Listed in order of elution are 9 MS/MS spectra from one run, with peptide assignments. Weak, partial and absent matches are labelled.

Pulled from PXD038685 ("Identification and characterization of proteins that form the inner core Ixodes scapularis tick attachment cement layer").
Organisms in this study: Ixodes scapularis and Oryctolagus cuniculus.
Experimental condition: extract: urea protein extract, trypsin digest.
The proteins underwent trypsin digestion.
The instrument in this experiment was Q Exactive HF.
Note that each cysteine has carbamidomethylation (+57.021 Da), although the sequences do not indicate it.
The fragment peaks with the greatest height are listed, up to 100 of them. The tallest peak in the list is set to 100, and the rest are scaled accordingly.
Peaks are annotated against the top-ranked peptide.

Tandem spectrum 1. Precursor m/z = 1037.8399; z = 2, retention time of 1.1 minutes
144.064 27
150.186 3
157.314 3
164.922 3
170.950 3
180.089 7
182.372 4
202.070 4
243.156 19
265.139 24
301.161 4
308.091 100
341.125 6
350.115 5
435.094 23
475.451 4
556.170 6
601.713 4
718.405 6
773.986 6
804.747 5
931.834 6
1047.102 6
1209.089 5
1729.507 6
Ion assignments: none
Candidate: unidentified

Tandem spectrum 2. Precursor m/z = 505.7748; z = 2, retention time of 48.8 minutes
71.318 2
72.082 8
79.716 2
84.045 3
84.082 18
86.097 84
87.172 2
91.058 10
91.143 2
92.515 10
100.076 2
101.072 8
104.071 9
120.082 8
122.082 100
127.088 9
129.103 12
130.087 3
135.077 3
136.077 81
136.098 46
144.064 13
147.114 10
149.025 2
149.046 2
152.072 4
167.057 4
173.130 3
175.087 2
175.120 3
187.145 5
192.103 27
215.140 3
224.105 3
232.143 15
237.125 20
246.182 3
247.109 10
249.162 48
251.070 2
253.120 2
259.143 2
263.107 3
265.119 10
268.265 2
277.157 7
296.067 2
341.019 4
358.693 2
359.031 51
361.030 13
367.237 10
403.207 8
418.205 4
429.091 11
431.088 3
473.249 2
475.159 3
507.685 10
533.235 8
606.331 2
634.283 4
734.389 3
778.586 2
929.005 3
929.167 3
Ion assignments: none
Candidate: none found

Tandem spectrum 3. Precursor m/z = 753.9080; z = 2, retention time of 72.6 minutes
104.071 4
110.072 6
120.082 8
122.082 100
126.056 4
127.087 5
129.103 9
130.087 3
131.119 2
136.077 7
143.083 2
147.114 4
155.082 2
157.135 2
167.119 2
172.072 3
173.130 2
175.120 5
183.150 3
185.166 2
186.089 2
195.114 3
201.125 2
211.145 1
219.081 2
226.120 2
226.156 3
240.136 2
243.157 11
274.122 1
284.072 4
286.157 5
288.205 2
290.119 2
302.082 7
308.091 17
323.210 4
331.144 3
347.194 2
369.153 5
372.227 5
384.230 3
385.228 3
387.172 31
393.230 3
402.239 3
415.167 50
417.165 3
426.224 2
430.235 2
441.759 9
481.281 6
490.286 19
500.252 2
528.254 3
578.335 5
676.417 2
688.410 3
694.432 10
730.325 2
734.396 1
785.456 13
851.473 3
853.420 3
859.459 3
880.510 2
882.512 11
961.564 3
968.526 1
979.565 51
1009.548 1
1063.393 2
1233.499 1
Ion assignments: none
Candidate: no reliable match

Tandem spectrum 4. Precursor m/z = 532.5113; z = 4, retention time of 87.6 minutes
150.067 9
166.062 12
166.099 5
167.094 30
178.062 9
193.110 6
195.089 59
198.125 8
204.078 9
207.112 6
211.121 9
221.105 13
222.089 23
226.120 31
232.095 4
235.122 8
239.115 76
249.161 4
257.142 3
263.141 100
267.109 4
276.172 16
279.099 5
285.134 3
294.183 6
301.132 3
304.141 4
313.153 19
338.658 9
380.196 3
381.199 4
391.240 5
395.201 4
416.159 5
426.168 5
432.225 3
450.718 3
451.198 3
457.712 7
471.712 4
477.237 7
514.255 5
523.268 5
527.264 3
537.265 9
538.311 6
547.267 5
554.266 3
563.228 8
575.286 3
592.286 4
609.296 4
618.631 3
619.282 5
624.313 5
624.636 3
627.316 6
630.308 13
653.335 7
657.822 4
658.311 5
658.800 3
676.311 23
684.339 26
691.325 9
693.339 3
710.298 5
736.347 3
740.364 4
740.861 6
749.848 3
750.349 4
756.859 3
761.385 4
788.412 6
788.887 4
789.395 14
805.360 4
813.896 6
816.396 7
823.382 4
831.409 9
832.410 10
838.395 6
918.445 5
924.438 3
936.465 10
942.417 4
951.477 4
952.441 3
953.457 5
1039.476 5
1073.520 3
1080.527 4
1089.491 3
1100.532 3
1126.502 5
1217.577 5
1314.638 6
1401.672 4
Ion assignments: none
Candidate: no reliable match

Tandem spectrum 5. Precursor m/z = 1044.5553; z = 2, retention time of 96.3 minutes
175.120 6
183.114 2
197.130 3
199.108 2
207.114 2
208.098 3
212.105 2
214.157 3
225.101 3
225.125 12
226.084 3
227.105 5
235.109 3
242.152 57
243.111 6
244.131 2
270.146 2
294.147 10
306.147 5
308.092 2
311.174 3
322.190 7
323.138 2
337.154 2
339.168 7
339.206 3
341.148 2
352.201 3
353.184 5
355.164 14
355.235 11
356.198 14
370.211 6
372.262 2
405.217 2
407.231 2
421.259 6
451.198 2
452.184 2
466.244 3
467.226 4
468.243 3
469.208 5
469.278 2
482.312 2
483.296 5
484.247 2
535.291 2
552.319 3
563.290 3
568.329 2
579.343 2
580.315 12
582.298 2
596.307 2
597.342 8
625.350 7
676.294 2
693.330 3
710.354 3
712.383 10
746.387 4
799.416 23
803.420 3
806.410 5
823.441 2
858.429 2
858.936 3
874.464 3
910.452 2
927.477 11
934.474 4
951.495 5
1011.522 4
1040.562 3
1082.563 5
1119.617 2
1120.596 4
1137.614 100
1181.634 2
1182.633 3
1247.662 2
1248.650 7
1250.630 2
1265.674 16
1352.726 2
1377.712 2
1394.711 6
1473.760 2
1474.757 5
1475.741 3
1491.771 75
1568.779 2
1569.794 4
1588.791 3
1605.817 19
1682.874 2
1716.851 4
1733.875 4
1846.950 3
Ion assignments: none
Candidate: unassigned

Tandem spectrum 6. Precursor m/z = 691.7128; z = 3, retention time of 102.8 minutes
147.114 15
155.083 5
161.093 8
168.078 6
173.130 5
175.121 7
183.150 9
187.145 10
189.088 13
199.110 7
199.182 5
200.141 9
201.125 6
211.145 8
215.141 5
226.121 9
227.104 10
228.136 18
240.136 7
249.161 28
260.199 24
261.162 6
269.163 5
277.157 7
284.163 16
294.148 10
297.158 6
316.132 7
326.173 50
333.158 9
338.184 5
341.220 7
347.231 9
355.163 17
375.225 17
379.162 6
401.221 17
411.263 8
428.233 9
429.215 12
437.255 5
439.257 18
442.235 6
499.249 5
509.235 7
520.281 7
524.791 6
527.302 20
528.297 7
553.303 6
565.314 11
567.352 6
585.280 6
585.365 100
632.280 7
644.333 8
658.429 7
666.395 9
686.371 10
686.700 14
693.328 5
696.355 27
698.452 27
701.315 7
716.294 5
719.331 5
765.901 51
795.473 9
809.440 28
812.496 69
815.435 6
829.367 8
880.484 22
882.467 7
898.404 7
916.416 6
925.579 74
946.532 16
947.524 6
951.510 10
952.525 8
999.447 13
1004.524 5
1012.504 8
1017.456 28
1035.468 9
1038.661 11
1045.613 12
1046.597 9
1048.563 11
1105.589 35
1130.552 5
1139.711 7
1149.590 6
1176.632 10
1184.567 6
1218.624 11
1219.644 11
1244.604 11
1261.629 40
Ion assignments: none
Candidate: no confident match

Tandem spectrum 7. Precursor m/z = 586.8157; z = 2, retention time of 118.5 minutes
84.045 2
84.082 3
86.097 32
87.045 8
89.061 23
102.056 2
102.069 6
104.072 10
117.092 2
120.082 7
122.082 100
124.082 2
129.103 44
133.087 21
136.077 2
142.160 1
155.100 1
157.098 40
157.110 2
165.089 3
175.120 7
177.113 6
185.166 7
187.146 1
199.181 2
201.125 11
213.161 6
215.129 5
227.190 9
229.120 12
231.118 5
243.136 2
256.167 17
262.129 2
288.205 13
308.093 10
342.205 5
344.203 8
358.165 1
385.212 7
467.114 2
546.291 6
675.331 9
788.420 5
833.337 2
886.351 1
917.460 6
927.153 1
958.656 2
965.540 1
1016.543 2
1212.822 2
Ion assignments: none
Candidate: no peptide assigned

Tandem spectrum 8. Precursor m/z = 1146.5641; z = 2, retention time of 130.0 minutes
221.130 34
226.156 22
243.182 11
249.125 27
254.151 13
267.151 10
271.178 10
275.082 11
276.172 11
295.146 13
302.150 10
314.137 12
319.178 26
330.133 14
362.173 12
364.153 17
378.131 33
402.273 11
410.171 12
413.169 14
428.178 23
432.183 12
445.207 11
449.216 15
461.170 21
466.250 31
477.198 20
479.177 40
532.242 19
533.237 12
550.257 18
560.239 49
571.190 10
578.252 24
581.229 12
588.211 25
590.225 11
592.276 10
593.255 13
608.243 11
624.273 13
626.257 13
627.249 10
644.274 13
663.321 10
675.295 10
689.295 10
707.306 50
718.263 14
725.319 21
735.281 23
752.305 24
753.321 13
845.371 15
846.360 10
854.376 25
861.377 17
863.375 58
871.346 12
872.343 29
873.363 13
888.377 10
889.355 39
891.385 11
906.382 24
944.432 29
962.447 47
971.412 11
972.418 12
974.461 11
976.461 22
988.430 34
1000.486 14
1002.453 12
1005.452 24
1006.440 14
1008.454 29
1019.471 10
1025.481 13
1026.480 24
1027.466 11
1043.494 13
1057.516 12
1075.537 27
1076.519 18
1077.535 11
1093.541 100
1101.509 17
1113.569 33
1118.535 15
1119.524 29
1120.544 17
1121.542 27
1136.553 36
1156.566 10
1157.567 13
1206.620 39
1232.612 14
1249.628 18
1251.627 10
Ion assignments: none
Candidate: unknown

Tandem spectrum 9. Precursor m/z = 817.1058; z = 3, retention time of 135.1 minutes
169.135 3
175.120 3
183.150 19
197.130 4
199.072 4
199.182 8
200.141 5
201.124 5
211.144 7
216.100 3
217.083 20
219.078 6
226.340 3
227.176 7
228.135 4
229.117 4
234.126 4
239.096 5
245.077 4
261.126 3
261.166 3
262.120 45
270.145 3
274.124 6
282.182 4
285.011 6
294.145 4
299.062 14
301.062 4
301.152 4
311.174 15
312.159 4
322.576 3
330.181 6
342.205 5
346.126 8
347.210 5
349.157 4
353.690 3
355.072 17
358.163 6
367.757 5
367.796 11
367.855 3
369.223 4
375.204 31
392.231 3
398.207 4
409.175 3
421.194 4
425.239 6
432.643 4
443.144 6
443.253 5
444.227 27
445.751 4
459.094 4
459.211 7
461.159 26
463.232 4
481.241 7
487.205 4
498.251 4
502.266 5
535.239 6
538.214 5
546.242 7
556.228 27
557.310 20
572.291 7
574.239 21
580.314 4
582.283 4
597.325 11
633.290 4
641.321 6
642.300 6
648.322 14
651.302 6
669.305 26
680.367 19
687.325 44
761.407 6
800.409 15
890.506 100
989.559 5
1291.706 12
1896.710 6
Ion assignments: none
Candidate: no confident match